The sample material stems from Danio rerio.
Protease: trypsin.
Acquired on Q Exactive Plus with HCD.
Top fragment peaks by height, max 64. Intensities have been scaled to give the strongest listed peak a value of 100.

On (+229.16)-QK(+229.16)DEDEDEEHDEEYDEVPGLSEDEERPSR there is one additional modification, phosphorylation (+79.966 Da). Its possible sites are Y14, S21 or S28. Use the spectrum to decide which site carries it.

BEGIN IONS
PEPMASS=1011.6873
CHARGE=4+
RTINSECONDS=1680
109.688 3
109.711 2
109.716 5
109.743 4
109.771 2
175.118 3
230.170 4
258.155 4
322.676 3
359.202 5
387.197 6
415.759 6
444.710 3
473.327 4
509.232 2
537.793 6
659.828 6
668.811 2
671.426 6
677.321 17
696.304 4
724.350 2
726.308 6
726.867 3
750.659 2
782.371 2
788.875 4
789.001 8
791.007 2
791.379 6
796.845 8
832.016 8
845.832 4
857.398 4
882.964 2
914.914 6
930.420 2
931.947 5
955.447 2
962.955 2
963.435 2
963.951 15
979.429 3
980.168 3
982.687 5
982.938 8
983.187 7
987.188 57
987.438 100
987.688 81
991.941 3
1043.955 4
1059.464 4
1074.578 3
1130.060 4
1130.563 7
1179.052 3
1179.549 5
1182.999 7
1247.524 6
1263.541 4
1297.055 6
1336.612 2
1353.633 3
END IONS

Localized to S21: (+229.16)-QK(+229.16)DEDEDEEHDEEYDEVPGLS(+79.97)EDEERPSR. Fits S21, not Y14: b15+++ at 789.001, b16+++ at 832.016 and b15++ at 1182.999. Supporting ion data: y4++ at 258.155, y3 at 359.202 and y6++ at 387.197. Fit: S21, not S28.

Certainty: 0.99
Annotated peaks:
175.12 → y1
230.17 → tag ion
258.16 → y4++
322.68 → y5++
359.20 → y3
387.20 → y6++
415.76 → b3++
444.71 → y7++
509.23 → y8++
537.79 → b5++
659.83 → b7++
677.32 → y12-H3PO4++
696.30 → b13+++
724.35 → b8++
726.31 → y12++
750.66 → b14+++
788.88 → b9++
789.00 → b15+++
791.38 → y14-H3PO4++
832.02 → b16+++
857.40 → b10++
914.91 → b11++
930.42 → y16-H3PO4++
979.43 → b12++
987.19 → precursor-H3PO4++++
987.44 → precursor-H3PO4++++ M+1
987.69 → precursor-H3PO4++++ M+2
1043.96 → b13++
1059.46 → y18-H3PO4++
1074.58 → b5
1183.00 → b15++
1247.52 → b16++
1297.06 → b17++
1353.63 → y12-H3PO4